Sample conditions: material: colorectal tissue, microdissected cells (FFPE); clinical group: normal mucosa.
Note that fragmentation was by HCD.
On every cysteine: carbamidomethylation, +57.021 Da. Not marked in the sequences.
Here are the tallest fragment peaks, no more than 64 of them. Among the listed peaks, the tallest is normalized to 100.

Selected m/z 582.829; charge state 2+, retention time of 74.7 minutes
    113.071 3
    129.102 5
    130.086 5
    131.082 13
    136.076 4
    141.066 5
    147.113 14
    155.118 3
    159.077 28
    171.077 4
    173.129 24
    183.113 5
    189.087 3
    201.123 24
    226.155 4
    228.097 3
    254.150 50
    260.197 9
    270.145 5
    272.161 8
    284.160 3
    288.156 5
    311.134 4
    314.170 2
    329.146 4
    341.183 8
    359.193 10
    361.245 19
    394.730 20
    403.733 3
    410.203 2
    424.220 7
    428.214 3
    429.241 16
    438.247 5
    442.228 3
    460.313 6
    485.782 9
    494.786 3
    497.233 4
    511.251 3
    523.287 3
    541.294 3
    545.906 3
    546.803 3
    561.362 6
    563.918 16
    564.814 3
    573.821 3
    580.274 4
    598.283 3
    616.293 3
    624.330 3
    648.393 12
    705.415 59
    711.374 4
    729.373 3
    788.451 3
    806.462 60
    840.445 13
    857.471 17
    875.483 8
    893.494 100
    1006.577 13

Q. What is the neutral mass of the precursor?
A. The expression (m/z − 1.00728) × 2 evaluates to 1163.643 Da.

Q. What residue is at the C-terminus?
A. K, that is, lysine.

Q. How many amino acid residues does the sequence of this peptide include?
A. The peptide is 12 residues long.

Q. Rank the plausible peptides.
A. ASLSTGSTVTIK
Confidence: 0.99

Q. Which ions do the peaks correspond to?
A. 129.102 -> y1-H2O | 130.086 -> y1-NH3 | 131.082 -> a2 | 141.066 -> b2-H2O | 147.113 -> y1 | 159.077 -> b2 | 171.077 -> ST-H2O internal | 173.129 -> SL-CO internal | 183.113 -> SL-H2O internal | 189.087 -> ST internal | 201.123 -> SL internal | 254.150 -> b3-H2O | 260.197 -> y2 | 270.145 -> SLS-H2O internal | 272.161 -> b3 | 288.156 -> SLS internal | 341.183 -> b4-H2O | 359.193 -> b4 | 361.245 -> y3 | 394.730 -> y8-H2O++ | 403.733 -> y8++ | 438.247 -> y9-H2O++ | 442.228 -> b5-H2O | 460.313 -> y4 | 494.786 -> y10-H2O++ | 561.362 -> y5 | 573.821 -> parent-H2O++ | 648.393 -> y6 | 705.415 -> y7 | 788.451 -> y8-H2O | 806.462 -> y8 | 875.483 -> y9-H2O | 893.494 -> y9 | 1006.577 -> y10